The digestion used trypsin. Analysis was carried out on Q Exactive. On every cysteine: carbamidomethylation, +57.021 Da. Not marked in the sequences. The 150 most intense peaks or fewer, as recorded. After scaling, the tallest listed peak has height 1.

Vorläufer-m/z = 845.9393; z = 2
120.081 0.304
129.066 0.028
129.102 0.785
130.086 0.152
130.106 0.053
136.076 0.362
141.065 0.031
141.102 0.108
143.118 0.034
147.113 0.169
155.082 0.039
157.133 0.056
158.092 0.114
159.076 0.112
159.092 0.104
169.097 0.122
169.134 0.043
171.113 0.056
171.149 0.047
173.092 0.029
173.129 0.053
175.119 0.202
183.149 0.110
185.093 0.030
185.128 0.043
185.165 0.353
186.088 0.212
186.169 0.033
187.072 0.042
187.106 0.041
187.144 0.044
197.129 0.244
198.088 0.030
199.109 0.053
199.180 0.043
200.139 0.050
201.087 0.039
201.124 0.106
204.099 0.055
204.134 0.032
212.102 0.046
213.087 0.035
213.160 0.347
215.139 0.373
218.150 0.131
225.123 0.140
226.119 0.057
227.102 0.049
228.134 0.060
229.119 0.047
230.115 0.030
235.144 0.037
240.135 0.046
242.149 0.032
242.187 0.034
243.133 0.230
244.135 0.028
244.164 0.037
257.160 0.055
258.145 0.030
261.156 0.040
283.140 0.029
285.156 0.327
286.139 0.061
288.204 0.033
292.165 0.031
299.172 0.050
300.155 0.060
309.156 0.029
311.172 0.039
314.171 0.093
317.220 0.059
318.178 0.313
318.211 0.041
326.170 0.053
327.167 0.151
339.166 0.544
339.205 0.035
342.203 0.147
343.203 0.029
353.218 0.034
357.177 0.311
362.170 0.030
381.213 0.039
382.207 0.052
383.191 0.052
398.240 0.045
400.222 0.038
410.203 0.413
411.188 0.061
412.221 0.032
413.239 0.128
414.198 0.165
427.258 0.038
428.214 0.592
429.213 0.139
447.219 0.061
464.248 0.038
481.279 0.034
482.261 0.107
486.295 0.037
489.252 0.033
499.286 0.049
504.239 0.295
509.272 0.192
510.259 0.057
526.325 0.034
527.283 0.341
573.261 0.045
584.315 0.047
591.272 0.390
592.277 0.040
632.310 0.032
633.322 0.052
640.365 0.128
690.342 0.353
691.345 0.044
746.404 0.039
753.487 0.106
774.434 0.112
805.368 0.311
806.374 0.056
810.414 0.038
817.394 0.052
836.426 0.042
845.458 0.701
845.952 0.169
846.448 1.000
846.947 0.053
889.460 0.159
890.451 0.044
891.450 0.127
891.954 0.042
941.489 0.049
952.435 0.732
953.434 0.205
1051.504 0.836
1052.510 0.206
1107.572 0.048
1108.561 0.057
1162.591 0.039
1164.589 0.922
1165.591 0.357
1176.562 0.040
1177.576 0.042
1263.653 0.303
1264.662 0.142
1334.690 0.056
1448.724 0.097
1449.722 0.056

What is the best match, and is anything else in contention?
EINAVIVFDVSGEGGGK - very strong

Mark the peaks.
120.08 = F immonium, 129.10 = y1-18, 130.09 = y1-17, 130.11 = y1-18 M+1, 143.12 = int(AV-28), 147.11 = y1, 158.09 = int(NA-28), 159.08 = int(GE-28), 171.11 = int(AV), 185.17 = int(VI-28), 186.09 = int(NA), 186.17 = int(VI-28) M+1, 187.07 = int(GE), 187.11 = y2-17, 200.14 = int(IN-28), 204.13 = y2, 213.16 = int(VI), 215.14 = a2, 225.12 = b2-18, 228.13 = int(IN), 243.13 = b2, 244.14 = b2 M+1, 261.16 = y3, 285.16 = int(NAV), 299.17 = int(INA), 318.18 = y4, 339.17 = b3-18, 357.18 = b3, 362.17 = int(VFD), 398.24 = int(INAV), 400.22 = a4, 410.20 = b4-18, 411.19 = b4-17, 428.21 = b4, 447.22 = y5, 499.29 = a5, 504.24 = y6, 509.27 = b5-18, 510.26 = b5-17, 527.28 = b5, 573.26 = y7-18, 591.27 = y7, 592.28 = y7 M+1, 640.37 = b6, 690.34 = y8, 691.35 = y8 M+1, 805.37 = y9, 806.37 = y9 M+1, 952.44 = y10, 953.43 = y10 M+1, 1051.50 = y11, 1052.51 = y11 M+1, 1164.59 = y12, 1165.59 = y12 M+1, 1263.65 = y13, 1264.66 = y13 M+1, 1334.69 = y14, 1448.72 = y15, 1449.72 = y15 M+1

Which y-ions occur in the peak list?
y1, y2, y3, y4, y5, y6, y7, y8, y9, y10, y11, y12, y13, y14 and y15.